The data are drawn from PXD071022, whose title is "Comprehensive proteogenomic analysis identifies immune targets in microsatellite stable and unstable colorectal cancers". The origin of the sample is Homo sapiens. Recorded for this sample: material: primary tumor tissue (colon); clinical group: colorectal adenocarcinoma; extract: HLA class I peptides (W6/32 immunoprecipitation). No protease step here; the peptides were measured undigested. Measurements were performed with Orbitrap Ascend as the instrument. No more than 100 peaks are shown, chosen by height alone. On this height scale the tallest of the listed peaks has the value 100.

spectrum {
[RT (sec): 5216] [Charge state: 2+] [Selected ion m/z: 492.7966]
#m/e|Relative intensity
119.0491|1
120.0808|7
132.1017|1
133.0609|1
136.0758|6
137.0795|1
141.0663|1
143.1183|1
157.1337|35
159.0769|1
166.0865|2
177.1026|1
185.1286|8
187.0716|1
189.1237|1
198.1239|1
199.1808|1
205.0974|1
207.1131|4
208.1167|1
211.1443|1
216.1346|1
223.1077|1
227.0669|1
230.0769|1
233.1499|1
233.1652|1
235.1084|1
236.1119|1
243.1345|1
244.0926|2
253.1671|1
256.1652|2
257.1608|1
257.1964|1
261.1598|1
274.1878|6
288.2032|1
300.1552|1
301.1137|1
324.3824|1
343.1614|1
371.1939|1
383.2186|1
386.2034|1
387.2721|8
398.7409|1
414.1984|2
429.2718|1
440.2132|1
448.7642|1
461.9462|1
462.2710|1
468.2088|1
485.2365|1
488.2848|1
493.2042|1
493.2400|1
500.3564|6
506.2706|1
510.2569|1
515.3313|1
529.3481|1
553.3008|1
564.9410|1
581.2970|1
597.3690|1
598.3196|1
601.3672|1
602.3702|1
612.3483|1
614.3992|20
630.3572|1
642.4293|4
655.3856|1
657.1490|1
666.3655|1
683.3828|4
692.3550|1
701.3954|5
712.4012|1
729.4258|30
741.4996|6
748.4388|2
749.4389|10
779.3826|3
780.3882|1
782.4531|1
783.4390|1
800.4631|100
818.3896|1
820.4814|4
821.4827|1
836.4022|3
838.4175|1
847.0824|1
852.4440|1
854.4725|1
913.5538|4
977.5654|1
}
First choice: ALADNLLRV
Match confidence: firm, 99%
Alternatives: none in contention
Mods: none; Elemental formula: C43H77N13O13; Precursor mass error: +2.3 ppm; Explained intensity: 70%; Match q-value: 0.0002; Protein match: Dipeptidase 1 (DPEP1, P16444); Protein positions: 341-349; Taxon: Homo sapiens; Neutral mass: 983.579 Da
Peaks accounted for:
* 157.13 = a(2)+
* 159.08 = int(AD-CO)
* 185.13 = b(2)+
* 187.07 = int(AD)
* 230.08 = int(DN)
* 256.17 = b(3)+
* 257.16 = y(2)-NH3+
* 274.19 = y(2)+
* 300.16 = int(LAD)
* 301.11 = int(ADN)
* 343.16 = int(DNL)
* 371.19 = b(4)+
* 387.27 = y(3)+
* 414.20 = int(LADN)
* 448.76 = y(8)-NH3++
* 468.21 = b(5)-NH3+
* 485.24 = b(5)+
* 500.36 = y(4)+
* 581.30 = b(6)-NH3+
* 597.37 = y(5)-NH3+
* 598.32 = b(6)+
* 614.40 = y(5)+
* 712.40 = y(6)-NH3+
* 729.43 = y(6)+
* 782.45 = y(7)-H2O+
* 783.44 = y(7)-NH3+
* 800.46 = y(7)+
* 913.55 = y(8)+